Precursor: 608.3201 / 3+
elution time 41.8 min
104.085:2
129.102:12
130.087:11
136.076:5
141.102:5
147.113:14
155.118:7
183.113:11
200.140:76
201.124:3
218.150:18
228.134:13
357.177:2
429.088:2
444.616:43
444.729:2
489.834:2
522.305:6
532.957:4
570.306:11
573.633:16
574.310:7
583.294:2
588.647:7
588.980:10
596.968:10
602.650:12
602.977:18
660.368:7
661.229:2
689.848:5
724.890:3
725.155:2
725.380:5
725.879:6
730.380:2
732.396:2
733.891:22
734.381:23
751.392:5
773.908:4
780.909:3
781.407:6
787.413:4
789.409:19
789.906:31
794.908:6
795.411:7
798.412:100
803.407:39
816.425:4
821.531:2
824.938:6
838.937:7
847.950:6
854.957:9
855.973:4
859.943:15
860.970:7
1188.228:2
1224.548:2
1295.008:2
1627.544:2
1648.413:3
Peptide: NIEFFEARRAELEAK
Certainty: firm
Mods: none | Chemical formula: C81H127N23O25 | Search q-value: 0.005
Matched peaks:
129.102  y1-H2O
130.087  y1-NH3
147.113  y1
200.140  a2
201.124  y2-NH3
218.150  y2
228.134  b2
357.177  b3
522.305  y9²⁺
570.306  y14³⁺
602.650  prec-NH3³⁺
724.890  y12-H2O²⁺
725.380  y12-NH3²⁺
725.879  y12-NH3²⁺+i
730.380  b12-NH3²⁺
733.891  y12²⁺
789.409  y13-H2O²⁺
789.906  y13-NH3²⁺
798.412  y13²⁺
803.407  b13²⁺
854.957  y14²⁺

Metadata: Organism of origin: Escherichia coli. The proteins had been digested by trypsin. Which instrument and fragmentation? LTQ Orbitrap Elite and HCD.